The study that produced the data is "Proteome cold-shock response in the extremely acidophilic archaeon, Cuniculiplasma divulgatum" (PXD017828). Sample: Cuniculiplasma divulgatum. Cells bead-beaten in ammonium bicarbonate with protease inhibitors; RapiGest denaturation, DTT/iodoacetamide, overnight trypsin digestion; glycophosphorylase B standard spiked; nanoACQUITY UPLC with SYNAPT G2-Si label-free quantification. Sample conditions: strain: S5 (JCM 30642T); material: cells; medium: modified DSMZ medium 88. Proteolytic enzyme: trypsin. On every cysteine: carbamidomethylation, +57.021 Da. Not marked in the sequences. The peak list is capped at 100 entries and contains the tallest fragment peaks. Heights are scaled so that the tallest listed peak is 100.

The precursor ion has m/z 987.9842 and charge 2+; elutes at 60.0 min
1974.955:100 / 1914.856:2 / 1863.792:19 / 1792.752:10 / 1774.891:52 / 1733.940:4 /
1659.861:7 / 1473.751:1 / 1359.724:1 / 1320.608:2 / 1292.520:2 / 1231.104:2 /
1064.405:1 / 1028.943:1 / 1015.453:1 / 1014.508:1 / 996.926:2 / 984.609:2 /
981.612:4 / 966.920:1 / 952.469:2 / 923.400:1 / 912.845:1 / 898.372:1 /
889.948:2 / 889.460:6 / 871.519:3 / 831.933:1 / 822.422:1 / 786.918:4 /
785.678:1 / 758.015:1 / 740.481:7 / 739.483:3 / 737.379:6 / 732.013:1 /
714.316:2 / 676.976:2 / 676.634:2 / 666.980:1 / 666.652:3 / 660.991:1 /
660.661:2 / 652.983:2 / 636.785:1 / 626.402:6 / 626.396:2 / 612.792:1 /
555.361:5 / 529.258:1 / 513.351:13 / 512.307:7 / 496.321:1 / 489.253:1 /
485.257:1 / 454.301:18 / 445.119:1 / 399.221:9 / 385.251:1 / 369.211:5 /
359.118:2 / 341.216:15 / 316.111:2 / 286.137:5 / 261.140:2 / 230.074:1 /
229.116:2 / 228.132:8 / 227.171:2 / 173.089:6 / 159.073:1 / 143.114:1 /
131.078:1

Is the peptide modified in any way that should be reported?
No.

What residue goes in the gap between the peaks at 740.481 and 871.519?
The two peaks differ by 131.038; this matches methionine (M), residue mass 131.040.

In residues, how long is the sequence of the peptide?
Length: 17 residues.

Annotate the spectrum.
1974.955: parent
1774.891: y(15)
513.351: y(4)
1659.861: y(14)
740.481: y(6)
737.379: y(12)^2
173.089: a(2)
786.918: y(13)^2
871.519: y(7)
984.609: y(8)
316.111: b(3)
359.118: int(NDE)
952.469: y(16)^2
1359.724: y(11)
496.321: y(4)-17
1473.751: y(12)

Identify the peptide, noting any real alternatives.
AEDSVNDEMLMNIPLRK
Confidence: confident